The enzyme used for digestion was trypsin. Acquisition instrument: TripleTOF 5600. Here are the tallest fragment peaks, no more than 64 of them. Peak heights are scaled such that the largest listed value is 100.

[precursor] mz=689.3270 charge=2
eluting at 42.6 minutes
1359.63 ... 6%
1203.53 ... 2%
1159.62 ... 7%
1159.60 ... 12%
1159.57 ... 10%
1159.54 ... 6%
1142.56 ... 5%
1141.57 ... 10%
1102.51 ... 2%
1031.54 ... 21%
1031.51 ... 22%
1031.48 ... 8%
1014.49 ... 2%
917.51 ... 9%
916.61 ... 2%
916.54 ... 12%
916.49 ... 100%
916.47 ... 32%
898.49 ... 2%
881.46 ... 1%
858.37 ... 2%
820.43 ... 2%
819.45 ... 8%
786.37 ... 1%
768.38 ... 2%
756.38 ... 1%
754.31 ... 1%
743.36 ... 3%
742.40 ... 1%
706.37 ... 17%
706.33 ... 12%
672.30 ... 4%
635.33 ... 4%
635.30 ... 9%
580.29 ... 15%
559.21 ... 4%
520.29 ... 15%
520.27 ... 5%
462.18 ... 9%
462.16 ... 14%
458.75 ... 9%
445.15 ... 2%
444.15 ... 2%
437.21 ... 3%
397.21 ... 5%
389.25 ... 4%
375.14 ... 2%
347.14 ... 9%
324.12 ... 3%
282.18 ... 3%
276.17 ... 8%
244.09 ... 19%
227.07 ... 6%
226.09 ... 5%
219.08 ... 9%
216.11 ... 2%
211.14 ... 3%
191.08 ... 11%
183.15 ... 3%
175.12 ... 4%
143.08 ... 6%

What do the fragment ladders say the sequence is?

The precursor m/z of 689.3270 at charge 2+ translates to a neutral mass of 1376.639 Da.

The y series is read from the C-terminus and starts from water plus a proton (19.018):
y1 175.12: +156.10 = R
y2 276.17: +101.05 = T
y3 389.25: +113.08 = L/I
y4 520.29: +131.04 = M
y5 635.33: +115.04 = D
y6 706.37: +71.04 = A
y7 819.45: +113.08 = L/I
y8 916.49: +97.04 = P
y9 1031.51: +115.02 = D
y10 1159.57: +128.06 = Q
Gap from the last y ion to MH+: 218.08 = a gap (could be A + M(+15.99), or M + S, in either order)

b fragments, read from the N-terminus, starting with one proton (1.007):
b2 219.08: +218.07 = a gap (could be A + M(+15.99), or M + S, in either order)
b3 347.14: +128.06 = Q
b4 462.16: +115.02 = D
b5 559.21: +97.05 = P
b6 672.30: +113.09 = L/I
b? 858.37: +186.07 = a gap (could be W, or A + D, or E + G, in either order)
b? 1102.51: +244.14 = a gap (could be F + P, or L/I + M, in either order)
Last b -> MH+ - H2O (whole peptide): 257.13 = a gap (could be A + W, or E + K, in either order)

So far the sequence reads <218.07>QDPLADMLTR, with masses in place of the unread parts. Each L may be isoleucine.

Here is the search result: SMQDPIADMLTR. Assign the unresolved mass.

Gap 218.07 -> SM (218.073)
The whole peptide comes to 1376.643 Da, against 1376.639 measured.

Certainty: 0.99
Fragment annotation:
y1	175.12
y2	276.17
y3	389.25
y4	520.29
y5	635.33
y6	706.37
y7	819.45
y8	916.49
y8++	458.75
y9	1031.51
y10	1159.57
y10++	580.29
b2	219.08
b3	347.14
b4	462.16
b5	559.21
b6	672.30
b8	858.37
b10	1102.51
b11	1203.53
y8-H2O	898.49
y9-NH3	1014.49
y10-H2O	1141.57
y10-NH3	1142.56
b4-H2O	444.15
a2	191.08
int PI-CO	183.15
int PI	211.14
int QD	244.09
int PIA	282.18